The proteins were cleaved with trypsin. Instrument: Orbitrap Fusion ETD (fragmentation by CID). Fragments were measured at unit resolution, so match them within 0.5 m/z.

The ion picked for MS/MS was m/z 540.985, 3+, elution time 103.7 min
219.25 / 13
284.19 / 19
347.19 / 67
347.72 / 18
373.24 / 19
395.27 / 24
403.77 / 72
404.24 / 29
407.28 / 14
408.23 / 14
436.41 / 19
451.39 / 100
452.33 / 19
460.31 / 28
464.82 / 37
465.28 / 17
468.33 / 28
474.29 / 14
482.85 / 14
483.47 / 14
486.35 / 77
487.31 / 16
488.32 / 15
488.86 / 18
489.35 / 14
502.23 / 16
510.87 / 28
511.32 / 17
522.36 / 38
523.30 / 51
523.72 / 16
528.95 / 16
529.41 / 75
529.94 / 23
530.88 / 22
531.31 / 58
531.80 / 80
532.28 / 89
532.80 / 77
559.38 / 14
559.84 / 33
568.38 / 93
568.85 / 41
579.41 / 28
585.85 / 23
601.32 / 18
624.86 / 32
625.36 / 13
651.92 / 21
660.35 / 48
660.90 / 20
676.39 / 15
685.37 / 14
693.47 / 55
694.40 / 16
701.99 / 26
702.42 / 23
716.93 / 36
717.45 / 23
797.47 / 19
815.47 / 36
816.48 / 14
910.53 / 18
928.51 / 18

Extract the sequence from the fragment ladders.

The precursor ion (m/z 540.985, charge 3+) has a neutral mass of 1619.933 Da.

y series, reading in from the C-terminus, initial value water plus a proton (19.018):
y1 451.39: +432.37 = K(+304.21)
y2 579.41: +128.02 = Q
y3 693.47: +114.06 = N
Whole peptide (MH+) minus the last y ion: 927.47 = an open gap

b series, reading in from the N-terminus, initial value a proton (1.007):
b(n) 373.24: +372.23 = possibly W + W
b(n) 486.35: +113.11 = L/I
b(n) 601.32: +114.97 = D
b(n) 702.42: +101.10 = T
b(n) 815.47: +113.05 = L/I
b(n) 928.51: +113.04 = L/I
The whole peptide (MH+ - H2O) lies 674.42 above the last b ion, matching an open gap

These singly charged ions give only part of the sequence: (372.23 Da)LDTLLNQK[+304.2054]. Leu and Ile weigh the same, so both are written L.

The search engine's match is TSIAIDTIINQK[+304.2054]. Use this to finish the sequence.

372.23 = TSIA (calculated 372.201)
The peptide's calculated mass is 1619.940 Da.

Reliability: almost certain
Matched peaks: {"b3-H2O": 284.19, "b4": 373.24, "y4++": 403.77, "y1": 451.39, "y1 isotope": 452.33, "y5++": 460.31, "b9++": 464.82, "b5-H2O": 468.33, "b5": 486.35, "b5 isotope": 487.31, "y6++": 510.87, "y7++": 568.38, "y2": 579.41, "b11++": 585.85, "b6": 601.32, "y8++": 624.86, "y9++": 660.35, "y3-NH3": 676.39, "y3": 693.47, "y3 isotope": 694.40, "b7": 702.42, "y10++": 716.93, "b8-H2O": 797.47, "b8": 815.47, "b8 isotope": 816.48, "b9-H2O": 910.53, "b9": 928.51}